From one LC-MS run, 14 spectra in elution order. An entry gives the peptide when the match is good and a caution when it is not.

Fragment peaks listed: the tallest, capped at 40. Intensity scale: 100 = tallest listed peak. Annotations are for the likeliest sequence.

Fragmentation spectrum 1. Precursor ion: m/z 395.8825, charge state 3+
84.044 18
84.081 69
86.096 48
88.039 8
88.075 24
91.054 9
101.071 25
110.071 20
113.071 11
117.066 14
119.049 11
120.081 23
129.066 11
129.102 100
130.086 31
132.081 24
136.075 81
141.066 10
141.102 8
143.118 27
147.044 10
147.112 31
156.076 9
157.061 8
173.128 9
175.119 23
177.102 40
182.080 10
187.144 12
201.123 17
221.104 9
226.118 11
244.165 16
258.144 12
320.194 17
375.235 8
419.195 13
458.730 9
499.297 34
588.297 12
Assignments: 84.044 (Q-NH3 immonium) | 84.081 (K-NH3 immonium) | 86.096 (L/I immonium) | 101.071 (Q immonium) | 117.066 (a1) | 175.119 (y1) | 499.297 (y4)
Proposed peptide: [Carbamidomethyl]-SGQASAKPNLR
Confidence: 0.30
Next best: nothing close

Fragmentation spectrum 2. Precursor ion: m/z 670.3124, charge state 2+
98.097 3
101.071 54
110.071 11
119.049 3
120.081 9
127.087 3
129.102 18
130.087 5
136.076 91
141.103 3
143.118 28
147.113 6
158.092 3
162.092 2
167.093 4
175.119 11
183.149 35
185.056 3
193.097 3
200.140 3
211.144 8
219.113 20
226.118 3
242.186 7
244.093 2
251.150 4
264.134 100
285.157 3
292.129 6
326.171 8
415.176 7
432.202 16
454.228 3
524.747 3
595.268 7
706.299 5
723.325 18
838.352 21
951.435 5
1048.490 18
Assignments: 101.071 (a1) | 136.076 (Y immonium) | 158.092 (y1-NH3) | 175.119 (y1) | 183.149 (internal-PI-CO) | 211.144 (internal-PI) | 244.093 (internal-DQ) | 264.134 (a2) | 292.129 (b2) | 326.171 (internal-PID) | 415.176 (y3-NH3) | 432.202 (y3) | 454.228 (internal-PIDQ) | 524.747 (y8++) | 595.268 (y4) | 706.299 (y5-NH3) | 723.325 (y5) | 838.352 (y6) | 951.435 (y7) | 1048.490 (y8)
Proposed peptide: [Carbamidomethyl]-AYPIDQYPC[Carbamidomethyl]R
Confidence: 0.70
Next best: nothing close

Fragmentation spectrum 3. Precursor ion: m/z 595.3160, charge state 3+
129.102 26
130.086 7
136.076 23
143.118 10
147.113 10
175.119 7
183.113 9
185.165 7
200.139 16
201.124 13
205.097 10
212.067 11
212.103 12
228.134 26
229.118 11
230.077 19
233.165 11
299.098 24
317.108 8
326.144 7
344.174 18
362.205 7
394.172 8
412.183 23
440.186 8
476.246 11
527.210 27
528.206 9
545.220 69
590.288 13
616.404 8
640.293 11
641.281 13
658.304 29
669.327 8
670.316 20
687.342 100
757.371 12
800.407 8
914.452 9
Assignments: 129.102 (y1-H2O) | 130.086 (y1-NH3) | 147.113 (y1) | 183.113 (internal-SI-H2O) | 200.139 (internal-IN-CO) | 201.124 (internal-SI) | 212.067 (b2-H2O) | 212.103 (internal-PN) | 228.134 (internal-IN) | 229.118 (internal-ID) | 230.077 (b2) | 299.098 (b3-H2O) | 317.108 (b3) | 326.144 (internal-PNN) | 344.174 (y6++) | 362.205 (y3) | 412.183 (b4-H2O) | 440.186 (internal-PNNN) | 476.246 (y4) | 527.210 (b5-H2O) | 545.220 (b5) | 590.288 (y5) | 640.293 (b6-H2O) | 658.304 (b6) | 669.327 (y6-H2O) | 670.316 (y6-NH3) | 687.342 (y6) | 757.371 (b7)
Proposed peptide: [Carbamidomethyl]-DGSIDLVINLPNNNTK
Confidence: 0.70
Next best: nothing close

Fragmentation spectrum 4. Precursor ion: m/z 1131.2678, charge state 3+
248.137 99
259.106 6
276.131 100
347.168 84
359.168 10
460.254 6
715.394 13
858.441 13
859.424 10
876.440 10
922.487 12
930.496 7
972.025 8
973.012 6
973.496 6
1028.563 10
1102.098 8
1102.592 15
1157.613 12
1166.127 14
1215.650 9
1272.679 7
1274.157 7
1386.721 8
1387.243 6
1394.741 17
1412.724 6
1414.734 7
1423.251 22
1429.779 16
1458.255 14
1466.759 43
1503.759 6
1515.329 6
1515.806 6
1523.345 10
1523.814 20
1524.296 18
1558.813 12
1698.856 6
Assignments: 248.137 (a2) | 276.131 (b2) | 347.168 (b3) | 359.168 (internal-PFN) | 460.254 (b4) | 715.394 (y12++) | 858.441 (y15++) | 859.424 (y7-NH3) | 876.440 (y7) | 922.487 (y16++) | 972.025 (y17++) | 973.496 (b18-NH3++) | 1028.563 (y18++) | 1102.098 (y19++) | 1102.592 (y19++ isotope) | 1157.613 (y20-NH3++) | 1166.127 (y20++) | 1215.650 (y21++) | 1272.679 (y22++) | 1386.721 (b25-H2O++) | 1394.741 (y24++) | 1414.734 (y25-NH3++) | 1423.251 (y25++) | 1429.779 (y12) | 1458.255 (y26-NH3++) | 1466.759 (y26++) | 1558.813 (y28++) | 1698.856 (y15-NH3)
Proposed peptide: [Carbamidomethyl]-AFAISGPFNVQFLVKGNDVLVIEC[Carbamidomethyl]NLRASR
Confidence: 0.75
Next best: nothing close

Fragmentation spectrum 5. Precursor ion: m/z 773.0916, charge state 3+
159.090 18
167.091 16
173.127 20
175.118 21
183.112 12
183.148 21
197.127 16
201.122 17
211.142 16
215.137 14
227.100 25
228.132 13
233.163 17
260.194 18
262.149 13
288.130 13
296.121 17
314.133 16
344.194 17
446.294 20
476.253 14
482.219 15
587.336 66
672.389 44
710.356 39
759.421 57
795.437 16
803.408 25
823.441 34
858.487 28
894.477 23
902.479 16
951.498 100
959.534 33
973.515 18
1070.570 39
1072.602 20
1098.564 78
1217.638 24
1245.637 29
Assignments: 173.127 (internal-TV-CO) | 183.112 (internal-TV-H2O) | 201.122 (internal-TV) | 215.137 (y4-NH3++) | 227.100 (internal-PE) | 260.194 (y2) | 296.121 (internal-SPE-H2O) | 314.133 (internal-SPE) | 446.294 (y4) | 476.253 (b8++) | 672.389 (y6) | 710.356 (b5) | 759.421 (y7) | 795.437 (y15-H2O++) | 823.441 (b6) | 858.487 (y8) | 894.477 (b7) | 951.498 (b8) | 959.534 (y9) | 1070.570 (a9) | 1098.564 (b9) | 1217.638 (a10) | 1245.637 (b10)
Proposed peptide: [Carbamidomethyl]-ARVYYIAGFFLTVSPESVLK
Confidence: 0.55
Next best: nothing close

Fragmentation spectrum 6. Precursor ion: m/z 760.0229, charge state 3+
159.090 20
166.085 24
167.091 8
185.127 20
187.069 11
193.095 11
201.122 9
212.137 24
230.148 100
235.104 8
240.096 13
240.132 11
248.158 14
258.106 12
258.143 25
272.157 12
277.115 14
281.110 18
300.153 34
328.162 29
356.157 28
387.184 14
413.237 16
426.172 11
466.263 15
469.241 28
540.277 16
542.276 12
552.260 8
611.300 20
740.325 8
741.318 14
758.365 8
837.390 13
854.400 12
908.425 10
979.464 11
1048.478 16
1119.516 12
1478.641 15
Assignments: 159.090 (W immonium) | 230.148 (a2) | 240.096 (internal-EAG-H2O) | 240.132 (b2-H2O) | 248.158 (y2) | 258.106 (internal-EAG) | 258.143 (b2) | 387.184 (b3) | 466.263 (y4) | 741.318 (y6) | 854.400 (y7) | 1048.478 (y9) | 1119.516 (y10) | 1478.641 (y13)
Proposed peptide: [Carbamidomethyl]-SLEQWVTEEAGHLC[Carbamidomethyl]DAFTK
Confidence: 0.70
Next best: nothing close

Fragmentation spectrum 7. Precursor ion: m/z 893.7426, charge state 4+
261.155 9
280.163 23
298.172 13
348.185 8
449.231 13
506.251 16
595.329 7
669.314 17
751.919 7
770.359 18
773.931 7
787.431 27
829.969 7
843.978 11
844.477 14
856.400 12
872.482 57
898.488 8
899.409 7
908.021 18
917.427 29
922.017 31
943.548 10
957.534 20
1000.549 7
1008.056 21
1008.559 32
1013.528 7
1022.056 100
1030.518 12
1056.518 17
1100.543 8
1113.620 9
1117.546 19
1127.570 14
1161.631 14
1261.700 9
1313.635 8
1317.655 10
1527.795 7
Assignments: 261.155 (y2) | 280.163 (internal-PLS-H2O) | 298.172 (internal-PLS) | 348.185 (y3) | 449.231 (y4) | 506.251 (y5) | 669.314 (y6) | 751.919 (b13++) | 770.359 (y7) | 787.431 (b14++) | 843.978 (b15++) | 844.477 (b15++ isotope) | 872.482 (b16++) | 899.409 (y8-H2O) | 917.427 (y8) | 922.017 (b17++) | 957.534 (b18++) | 1008.559 (b9-NH3) | 1013.528 (b19-NH3++) | 1022.056 (b19++) | 1030.518 (y9) | 1117.546 (y10) | 1161.631 (b22-H2O++) | 1261.700 (b24-H2O++) | 1317.655 (y12) | 1527.795 (y14)
Proposed peptide: AGLC[Carbamidomethyl]RRVLVQVSYAIGVAEPLSISIFTYGTSNK selected as M+2
Confidence: 0.99
Next best: nothing close

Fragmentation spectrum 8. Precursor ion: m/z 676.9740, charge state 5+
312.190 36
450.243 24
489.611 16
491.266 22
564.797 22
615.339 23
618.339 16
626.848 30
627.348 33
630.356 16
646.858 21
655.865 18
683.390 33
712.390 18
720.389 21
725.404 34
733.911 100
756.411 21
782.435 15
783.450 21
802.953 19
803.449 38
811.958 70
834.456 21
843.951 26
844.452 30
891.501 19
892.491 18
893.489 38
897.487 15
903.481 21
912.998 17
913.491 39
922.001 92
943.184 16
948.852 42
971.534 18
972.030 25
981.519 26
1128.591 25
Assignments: none
Proposed peptide: unidentified

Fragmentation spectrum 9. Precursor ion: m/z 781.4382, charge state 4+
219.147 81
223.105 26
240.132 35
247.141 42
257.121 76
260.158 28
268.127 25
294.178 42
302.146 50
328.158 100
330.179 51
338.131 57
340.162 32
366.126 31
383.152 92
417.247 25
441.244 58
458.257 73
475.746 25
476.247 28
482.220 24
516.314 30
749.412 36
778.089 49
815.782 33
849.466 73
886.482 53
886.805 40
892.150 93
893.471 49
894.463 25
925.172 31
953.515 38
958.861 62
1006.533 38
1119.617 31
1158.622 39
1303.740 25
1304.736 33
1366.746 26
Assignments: none
Proposed peptide: unassigned

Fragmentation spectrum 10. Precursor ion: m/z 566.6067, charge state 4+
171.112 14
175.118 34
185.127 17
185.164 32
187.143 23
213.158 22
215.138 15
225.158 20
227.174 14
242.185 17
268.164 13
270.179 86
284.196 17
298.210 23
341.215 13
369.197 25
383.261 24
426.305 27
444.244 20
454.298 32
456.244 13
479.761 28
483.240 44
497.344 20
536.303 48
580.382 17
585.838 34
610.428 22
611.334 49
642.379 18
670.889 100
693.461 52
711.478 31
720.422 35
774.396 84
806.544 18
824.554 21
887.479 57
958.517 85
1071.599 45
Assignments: 171.112 (internal-GL) | 175.118 (y1) | 185.127 (internal-LA) | 185.164 (internal-LV-CO) | 187.143 (internal-LT-CO) | 213.158 (internal-LV) | 215.138 (internal-LT) | 227.174 (internal-LL) | 242.185 (internal-KL) | 270.179 (internal-LVG) | 284.196 (internal-VLA) | 298.210 (internal-LLA) | 369.197 (y2) | 383.261 (internal-LVGL) | 426.305 (b4) | 444.244 (y6++) | 479.761 (y7++) | 483.240 (y3) | 497.344 (b5) | 536.303 (y8++) | 585.838 (y9++) | 610.428 (b6) | 611.334 (y4) | 642.379 (y10++) | 670.889 (y11++) | 693.461 (b7-H2O) | 711.478 (b7) | 720.422 (y12++) | 774.396 (y5) | 806.544 (b8-H2O) | 824.554 (b8) | 887.479 (y6) | 958.517 (y7) | 1071.599 (y8)
Proposed peptide: AKLLALTLVGLVLALYKNH[Carbamidomethyl]R
Confidence: 0.90
Next best: nothing close

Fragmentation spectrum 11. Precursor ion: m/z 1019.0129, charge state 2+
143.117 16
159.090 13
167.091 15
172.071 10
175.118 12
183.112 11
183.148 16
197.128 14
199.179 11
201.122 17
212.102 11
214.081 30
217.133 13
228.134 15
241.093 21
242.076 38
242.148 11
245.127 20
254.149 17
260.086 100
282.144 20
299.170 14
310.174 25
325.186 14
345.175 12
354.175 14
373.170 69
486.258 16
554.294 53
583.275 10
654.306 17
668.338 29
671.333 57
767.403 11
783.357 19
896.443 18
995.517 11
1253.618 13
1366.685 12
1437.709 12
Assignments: 212.102 (internal-NP) | 217.133 (internal-PF-CO) | 228.134 (internal-LN) | 242.076 (b2-H2O) | 245.127 (internal-PF) | 260.086 (b2) | 299.170 (internal-LNA) | 310.174 (y2) | 345.175 (a3) | 373.170 (b3) | 486.258 (b4) | 554.294 (y4) | 583.275 (b5-NH3) | 654.306 (b6-NH3) | 668.338 (y5) | 671.333 (b6) | 783.357 (y6) | 896.443 (y7) | 995.517 (y8) | 1366.685 (y11) | 1437.709 (y12)
Proposed peptide: [Carbamidomethyl]-SDLLNALEEVIDNPFYK
Confidence: 0.75
Next best: nothing close

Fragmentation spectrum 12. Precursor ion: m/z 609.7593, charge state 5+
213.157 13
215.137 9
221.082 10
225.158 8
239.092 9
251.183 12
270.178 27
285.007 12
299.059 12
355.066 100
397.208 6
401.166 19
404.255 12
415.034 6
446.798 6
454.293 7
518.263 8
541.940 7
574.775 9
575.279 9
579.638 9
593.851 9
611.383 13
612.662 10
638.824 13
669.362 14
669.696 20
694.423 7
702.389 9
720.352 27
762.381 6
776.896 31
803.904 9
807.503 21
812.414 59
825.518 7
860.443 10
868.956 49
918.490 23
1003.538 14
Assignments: 404.255 (y4) | 694.423 (y13-H2O++)
Proposed peptide: LGLVGVNLSLDGVKSWLKPRLGHEATVGK selected as M+1
Confidence: 0.30
Next best: nothing close

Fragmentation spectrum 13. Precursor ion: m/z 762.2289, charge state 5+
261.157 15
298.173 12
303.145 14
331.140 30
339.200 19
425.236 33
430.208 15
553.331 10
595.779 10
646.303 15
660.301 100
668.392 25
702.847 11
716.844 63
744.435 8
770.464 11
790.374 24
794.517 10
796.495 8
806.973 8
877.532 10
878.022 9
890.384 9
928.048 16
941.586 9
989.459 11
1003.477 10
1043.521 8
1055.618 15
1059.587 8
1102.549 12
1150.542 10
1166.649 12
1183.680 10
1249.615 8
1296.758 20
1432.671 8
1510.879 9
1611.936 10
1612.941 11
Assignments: 261.157 (internal-LF) | 303.145 (a2) | 331.140 (b2) | 425.236 (internal-PLVD) | 430.208 (b3) | 553.331 (y5-H2O) | 595.779 (b10++) | 660.301 (b11++) | 668.392 (y6) | 716.844 (b12++) | 770.464 (y13++) | 790.374 (b13++) | 796.495 (y7) | 877.532 (y15++) | 928.048 (y16++) | 1043.521 (b9) | 1432.671 (b12)
Proposed peptide: [Carbamidomethyl]-IC[Carbamidomethyl]VGESLARM[Oxidation]ELFLFLTTILQNFKLKPLVDPK
Confidence: 0.40
Next best: nothing close

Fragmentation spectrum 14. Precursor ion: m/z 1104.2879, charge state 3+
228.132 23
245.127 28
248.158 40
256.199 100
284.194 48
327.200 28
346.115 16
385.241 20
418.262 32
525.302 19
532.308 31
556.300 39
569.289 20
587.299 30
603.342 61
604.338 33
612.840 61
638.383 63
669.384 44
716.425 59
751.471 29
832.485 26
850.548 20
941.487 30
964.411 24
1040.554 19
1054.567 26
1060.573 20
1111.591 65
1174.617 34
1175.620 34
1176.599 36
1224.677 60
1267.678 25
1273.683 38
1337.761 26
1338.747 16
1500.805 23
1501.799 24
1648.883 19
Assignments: 228.132 (internal-NI) | 248.158 (y2) | 256.199 (a2) | 284.194 (b2) | 327.200 (internal-LVN) | 346.115 (internal-NC[Carbamidomethyl]A) | 385.241 (b3) | 418.262 (y4) | 525.302 (internal-PKVEA) | 532.308 (y5) | 556.300 (b10++) | 569.289 (b5-H2O) | 587.299 (b5) | 603.342 (y6) | 612.840 (b11++) | 638.383 (internal-PKVEAI) | 669.384 (b12++) | 716.425 (y7) | 832.485 (b15++) | 1040.554 (b9) | 1060.573 (y10) | 1111.591 (b10) | 1174.617 (y11) | 1175.620 (y11 isotope) | 1224.677 (b11) | 1273.683 (y12) | 1337.761 (b12) | 1500.805 (y15) | 1501.799 (y15 isotope)
Proposed peptide: [Carbamidomethyl]-LLTSDPKVEAILVNIFGGIVNC[Carbamidomethyl]AIIANGITK
Confidence: 0.70
Next best: nothing close

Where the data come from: Conditions of this sample: genotype: wild type. enzyme=trypsin. Fragmentation: HCD.